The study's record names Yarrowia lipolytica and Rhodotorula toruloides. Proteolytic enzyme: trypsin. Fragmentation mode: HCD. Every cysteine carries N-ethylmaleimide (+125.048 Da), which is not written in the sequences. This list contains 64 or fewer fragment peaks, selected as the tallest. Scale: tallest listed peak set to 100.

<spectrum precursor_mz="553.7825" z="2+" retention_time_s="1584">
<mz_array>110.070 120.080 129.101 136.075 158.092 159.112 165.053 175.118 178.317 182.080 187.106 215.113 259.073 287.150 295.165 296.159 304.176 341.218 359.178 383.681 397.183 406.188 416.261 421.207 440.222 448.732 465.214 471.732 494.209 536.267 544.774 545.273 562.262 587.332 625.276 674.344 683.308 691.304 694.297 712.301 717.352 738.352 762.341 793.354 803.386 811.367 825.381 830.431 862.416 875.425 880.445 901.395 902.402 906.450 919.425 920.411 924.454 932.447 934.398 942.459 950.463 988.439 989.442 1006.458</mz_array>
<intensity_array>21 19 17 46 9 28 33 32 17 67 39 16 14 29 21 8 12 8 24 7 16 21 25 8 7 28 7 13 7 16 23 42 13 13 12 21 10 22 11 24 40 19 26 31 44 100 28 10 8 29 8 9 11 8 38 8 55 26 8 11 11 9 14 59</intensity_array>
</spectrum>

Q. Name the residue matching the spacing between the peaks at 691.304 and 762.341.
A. Here the gap is 71.037, a match for alanine (A) with its residue mass of 71.037.

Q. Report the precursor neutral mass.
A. A neutral mass of 1105.550 Da follows from (m/z − 1.00728) × 2.

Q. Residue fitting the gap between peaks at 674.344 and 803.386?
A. The gap comes to 129.042. The residue that fits is glutamate (E), residue mass 129.043.

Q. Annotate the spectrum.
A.
175.118 y(1)
416.261 y(4)
674.344 y(6)
803.386 y(7)
304.176 b(2)
562.262 b(4)
691.304 b(5)
762.341 b(6)
875.425 b(7)
932.447 b(8)
158.092 y(1)-17
215.113 y(2)-17
942.459 y(8)-17
471.732 y(8)-17^2
287.150 b(2)-17
544.774 prec-18^2
545.273 prec-17^2
120.080 imm. F

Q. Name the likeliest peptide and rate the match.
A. FREEEALGR, probability 99%

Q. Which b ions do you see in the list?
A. b2, b4, b5, b6, b7 and b8.

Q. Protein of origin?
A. Proteophosphoglycan ppg4 (FGENESH: predicted gene_1.34, A0A0K3C5Q5, Rhodotorula toruloides), residues 281 to 289; number of other genes with the same peptide: 2.

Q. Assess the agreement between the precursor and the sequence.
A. A theoretical m/z of 553.7831 puts the error at -1.1 ppm.